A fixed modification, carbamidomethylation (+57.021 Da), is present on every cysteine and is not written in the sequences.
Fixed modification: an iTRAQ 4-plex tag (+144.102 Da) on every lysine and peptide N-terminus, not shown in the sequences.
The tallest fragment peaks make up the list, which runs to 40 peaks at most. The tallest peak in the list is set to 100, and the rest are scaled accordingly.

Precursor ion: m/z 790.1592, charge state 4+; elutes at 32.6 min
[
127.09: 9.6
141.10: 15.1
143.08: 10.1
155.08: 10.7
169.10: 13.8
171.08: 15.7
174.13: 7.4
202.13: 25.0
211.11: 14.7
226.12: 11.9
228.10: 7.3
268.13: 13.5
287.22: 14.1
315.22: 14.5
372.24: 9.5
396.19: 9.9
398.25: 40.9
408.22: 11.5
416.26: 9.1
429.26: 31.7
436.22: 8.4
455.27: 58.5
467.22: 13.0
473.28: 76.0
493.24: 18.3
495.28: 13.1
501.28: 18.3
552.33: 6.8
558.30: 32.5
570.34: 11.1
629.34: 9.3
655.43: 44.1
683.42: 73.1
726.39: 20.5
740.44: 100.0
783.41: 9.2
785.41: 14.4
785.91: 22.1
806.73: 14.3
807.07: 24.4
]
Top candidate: GLTGPIGPP[Oxidation]GPAGAP[Oxidation]GDKGESGPSGPAGPTGAR
Confidence in the match: very low, 30%
Also possible: something unlisted (moderate, 70%)
Observed mass: 3156.608 Da
Ions assigned: y5 501.28 | y6 558.30 | y7 629.34 | y8 726.39 | y9 783.41 | y16++ 785.41 | y26+++ 806.73 | b1 202.13 | b2 315.22 | b3 416.26 | b4 473.28 | b5 570.34 | b6 683.42 | b7 740.44 | b3-H2O 398.25 | b4-H2O 455.27 | b5-H2O 552.33 | a1 174.13 | a2 287.22 | a6 655.43 | parent-NH3++++ 785.91 | internal-GP-CO 127.09 | internal-PA-CO 141.10 | internal-P[Oxidation]G-CO 143.08 | internal-GP 155.08 | internal-PA 169.10 | internal-P[Oxidation]G 171.08 | internal-PP[Oxidation] 211.11 | internal-GPA 226.12 | internal-GPP[Oxidation] 268.13 | internal-P[Oxidation]GPAG 396.19 | internal-PP[Oxidation]GPA 436.22 | internal-P[Oxidation]GPAGA 467.22 | internal-PP[Oxidation]GPAG 493.24 | y26+++ isotope 807.07

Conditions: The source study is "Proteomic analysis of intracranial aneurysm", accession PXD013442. Origin (species): Homo sapiens. Conditions of this sample: material: brain vessel tissue; groups in itraq mix: control and three intracranial aneurysm subgroups (pooled). Protein digestion was performed with trypsin. Spectra were acquired by HCD fragmentation; the instrument was LTQ Orbitrap.